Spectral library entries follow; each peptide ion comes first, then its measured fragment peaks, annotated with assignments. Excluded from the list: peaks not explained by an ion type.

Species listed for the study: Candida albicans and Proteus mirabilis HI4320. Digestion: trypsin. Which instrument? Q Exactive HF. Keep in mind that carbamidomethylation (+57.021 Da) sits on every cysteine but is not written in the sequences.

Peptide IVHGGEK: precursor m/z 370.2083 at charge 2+
129.102 80 y1-H2O
130.086 48 y1-NH3
147.113 50 y1
167.092 10 internal HG-CO
185.165 81 a2
195.087 68 internal HG
237.134 32 internal VH
252.109 29 internal HGG
258.145 12 y2-H2O
264.132 18 y5^2
333.177 24 y3
350.219 9 b3
372.188 8 y4-H2O
381.151 44 internal HGGE
390.198 100 y4
509.246 14 y5-H2O
527.257 89 y5
626.323 20 y6
Probability correct: 0.99